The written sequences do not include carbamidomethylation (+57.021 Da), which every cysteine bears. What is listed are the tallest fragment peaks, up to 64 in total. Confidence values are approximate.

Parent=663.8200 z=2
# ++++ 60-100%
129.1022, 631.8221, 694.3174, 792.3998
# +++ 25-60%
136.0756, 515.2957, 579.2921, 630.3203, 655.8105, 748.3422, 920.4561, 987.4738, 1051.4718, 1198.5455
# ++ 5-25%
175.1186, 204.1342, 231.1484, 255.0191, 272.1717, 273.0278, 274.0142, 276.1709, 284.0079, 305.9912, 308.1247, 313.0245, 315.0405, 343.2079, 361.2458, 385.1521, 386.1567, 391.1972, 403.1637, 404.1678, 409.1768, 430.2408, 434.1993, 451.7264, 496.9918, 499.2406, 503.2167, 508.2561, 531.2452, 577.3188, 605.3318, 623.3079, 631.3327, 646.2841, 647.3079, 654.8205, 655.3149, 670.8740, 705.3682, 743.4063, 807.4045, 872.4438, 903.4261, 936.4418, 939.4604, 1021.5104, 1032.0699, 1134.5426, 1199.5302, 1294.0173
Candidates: {"KFDELDAVM[Oxidation]SR": "secure"}
Modified residues: oxidation on M9
Intensity explained: 44%
Protein: MARVEL domain-containing protein 2 (MARVELD2, Q8N4S9)
Protein positions: 482-492
Taxon: Homo sapiens
Order not fixed by the main ion series: V8-S10
Matched peaks: 175.1186 is y1 | 508.2561 is y4 | 579.2921 is y5 | 694.3174 is y6 | 807.4045 is y7 | 936.4418 is y8 | 1051.4718 is y9 | 1198.5455 is y10 | 276.1709 is b2 | 391.1972 is b3 | 515.2957 is y5-CH4SO | 630.3203 is y6-CH4SO | 743.4063 is y7-CH4SO | 872.4438 is y8-CH4SO | 987.4738 is y9-CH4SO | 1134.5426 is y10-CH4SO | 503.2167 is b4-NH3 | 631.8221 is p-CH4SO²⁺ | 654.8205 is p-H2O²⁺ | 655.3149 is p-NH3²⁺

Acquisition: Origin (species): Homo sapiens. Proteolysis: trypsin. Note that fragmentation was by HCD.